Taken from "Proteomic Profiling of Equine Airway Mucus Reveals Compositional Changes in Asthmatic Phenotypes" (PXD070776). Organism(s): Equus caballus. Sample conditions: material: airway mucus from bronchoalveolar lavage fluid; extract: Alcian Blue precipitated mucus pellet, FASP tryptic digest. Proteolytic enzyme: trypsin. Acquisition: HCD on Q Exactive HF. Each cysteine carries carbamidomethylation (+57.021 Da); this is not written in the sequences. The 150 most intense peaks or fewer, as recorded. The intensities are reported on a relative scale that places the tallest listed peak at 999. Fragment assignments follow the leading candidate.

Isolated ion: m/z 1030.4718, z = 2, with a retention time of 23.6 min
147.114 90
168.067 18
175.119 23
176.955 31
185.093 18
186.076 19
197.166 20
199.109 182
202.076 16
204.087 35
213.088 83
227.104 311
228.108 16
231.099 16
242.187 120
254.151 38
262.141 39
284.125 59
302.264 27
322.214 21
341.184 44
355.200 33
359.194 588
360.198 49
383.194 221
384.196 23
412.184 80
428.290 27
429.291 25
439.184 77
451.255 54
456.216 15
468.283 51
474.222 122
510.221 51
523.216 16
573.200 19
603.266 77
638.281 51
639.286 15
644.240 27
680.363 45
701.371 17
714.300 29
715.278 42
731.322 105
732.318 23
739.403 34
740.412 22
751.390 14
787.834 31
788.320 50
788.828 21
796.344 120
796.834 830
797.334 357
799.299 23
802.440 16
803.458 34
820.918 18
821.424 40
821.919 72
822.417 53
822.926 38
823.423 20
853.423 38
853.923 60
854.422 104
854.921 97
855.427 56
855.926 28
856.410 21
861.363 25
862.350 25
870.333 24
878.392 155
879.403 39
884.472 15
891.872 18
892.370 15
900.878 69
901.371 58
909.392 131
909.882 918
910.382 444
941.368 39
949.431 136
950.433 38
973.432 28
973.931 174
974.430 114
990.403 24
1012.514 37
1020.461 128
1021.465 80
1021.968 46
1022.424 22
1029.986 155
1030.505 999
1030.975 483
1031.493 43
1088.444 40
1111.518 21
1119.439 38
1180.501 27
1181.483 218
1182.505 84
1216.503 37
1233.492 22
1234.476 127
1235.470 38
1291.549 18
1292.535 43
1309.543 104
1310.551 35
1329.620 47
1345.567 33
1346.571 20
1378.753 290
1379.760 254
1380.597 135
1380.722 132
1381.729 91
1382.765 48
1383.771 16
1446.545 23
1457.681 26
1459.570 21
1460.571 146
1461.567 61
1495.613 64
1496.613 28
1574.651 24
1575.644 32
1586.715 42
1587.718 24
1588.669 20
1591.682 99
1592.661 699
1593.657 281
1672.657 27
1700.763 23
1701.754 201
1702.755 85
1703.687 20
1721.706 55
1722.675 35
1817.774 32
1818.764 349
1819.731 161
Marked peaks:
- 147.114: y1
- 262.141: y2
- 359.194: y3
- 474.222: y4
- 603.266: y5
- 731.322: y6
- 878.392: y7
- 949.431: y8
- 1020.461: y9
- 1180.501: y10
- 1309.543: y11
- 1495.613: y13
- 1592.661: y14
- 796.834: y14(2+)
- 1721.706: y15
- 861.363: y15(2+)
- 1818.764: y16
- 909.882: y16(2+)
- 973.931: y17(2+)
- 242.187: b2
- 468.283: b4
- 680.363: b6
- 1111.518: b10
- 1329.620: b12
- 1457.681: b13
- 1586.715: b14
- 1701.754: b15
- 341.184: y3-H2O
- 714.300: y6-NH3
- 1574.651: y14-H2O
- 1575.644: y14-NH3
- 787.834: y14-H2O(2+)
- 788.320: y14-NH3(2+)
- 1703.687: y15-H2O
- 900.878: y16-H2O(2+)
- 322.214: b3-NH3
- 451.255: b4-NH3
- 185.093: internal-PD-CO
- 199.109: internal-PE-CO
- 213.088: internal-PD
- 227.104: internal-PE
- 284.125: internal-PDA
- 355.200: internal-KPE
- 439.184: internal-PEPD
- 510.221: internal-PEPDA
- 573.200: internal-PDAQ[Deamidated]C
- 644.240: internal-PDAQ[Deamidated]CA
- 228.108: internal-PE iso1
- 360.198: y3 iso1
- 788.828: y14-NH3(2+) iso1
- 797.334: y14(2+) iso1
- 879.403: y7 iso1
- 910.382: y16(2+) iso1
- 950.433: y8 iso1
- 974.430: y17(2+) iso1
- 1021.465: y9 iso1
- 1310.551: y11 iso1
- 1496.613: y13 iso1
- 1587.718: b14 iso1
- 1593.657: y14 iso1
- 1702.755: b15 iso1
Top candidate: LKPEPDAQ[Deamidated]CAAFQEDPDK (prob. 0.98)
Modifications: deamidation on Q8
Calculated monoisotopic mass: 2058.9204 Da
Error: +4.2 ppm
Bonds covered: 17 of 17
Neutral mass: 2058.929 Da